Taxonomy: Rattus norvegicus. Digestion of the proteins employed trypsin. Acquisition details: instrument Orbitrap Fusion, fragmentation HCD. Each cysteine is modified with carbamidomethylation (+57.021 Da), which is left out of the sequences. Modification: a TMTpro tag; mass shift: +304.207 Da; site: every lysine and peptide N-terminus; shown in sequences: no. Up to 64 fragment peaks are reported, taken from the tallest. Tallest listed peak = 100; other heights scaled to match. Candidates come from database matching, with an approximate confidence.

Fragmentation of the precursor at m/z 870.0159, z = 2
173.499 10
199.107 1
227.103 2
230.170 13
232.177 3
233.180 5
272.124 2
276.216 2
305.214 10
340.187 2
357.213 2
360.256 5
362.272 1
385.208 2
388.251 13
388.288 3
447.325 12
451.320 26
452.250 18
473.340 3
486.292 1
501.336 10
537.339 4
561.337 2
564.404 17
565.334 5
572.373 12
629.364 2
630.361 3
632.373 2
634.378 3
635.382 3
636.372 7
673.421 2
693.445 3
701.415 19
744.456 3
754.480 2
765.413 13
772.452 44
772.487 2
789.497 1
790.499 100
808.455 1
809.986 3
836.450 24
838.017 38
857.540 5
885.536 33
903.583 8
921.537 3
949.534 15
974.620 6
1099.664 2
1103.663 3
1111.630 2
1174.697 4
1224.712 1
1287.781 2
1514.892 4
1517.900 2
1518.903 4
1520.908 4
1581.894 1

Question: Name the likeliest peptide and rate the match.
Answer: M[Oxidation]IAEAIPELK
ID confidence: very high
Other possibilities: nothing close

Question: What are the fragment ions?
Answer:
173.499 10 none
199.107 1 PE-CO internal
227.103 2 PE internal
230.170 13 none
232.177 3 none
233.180 5 none
272.124 2 AEA internal
276.216 2 none
305.214 10 tag ion
340.187 2 IPE internal
357.213 2 none
360.256 5 none
362.272 1 none
385.208 2 IAEA internal
388.251 13 none
388.288 3 none
447.325 12 none
451.320 26 y1
452.250 18 b1
473.340 3 none
486.292 1 none
501.336 10 b2-CH4SO
537.339 4 a2
561.337 2 none
564.404 17 y2
565.334 5 b2
572.373 12 b3-CH4SO
629.364 2 none
630.361 3 none
632.373 2 none
634.378 3 none
635.382 3 none
636.372 7 b3
673.421 2 none
693.445 3 y3
701.415 19 b4-CH4SO
744.456 3 none
754.480 2 none
765.413 13 b4
772.452 44 b5-CH4SO
772.487 2 y4-H2O
789.497 1 none
790.499 100 y4
808.455 1 a5
809.986 3 none
836.450 24 b5
838.017 38 parent-CH4SO++
857.540 5 none
885.536 33 b6-CH4SO
903.583 8 y5
921.537 3 a6
949.534 15 b6
974.620 6 y6
1099.664 2 none
1103.663 3 y7
1111.630 2 b8-CH4SO
1174.697 4 y8
1224.712 1 b9-CH4SO
1287.781 2 y9
1514.892 4 none
1517.900 2 none
1518.903 4 none
1520.908 4 none
1581.894 1 none

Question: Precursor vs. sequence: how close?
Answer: The calculated m/z equals 870.0171; accordingly, the error equals -1.3 ppm.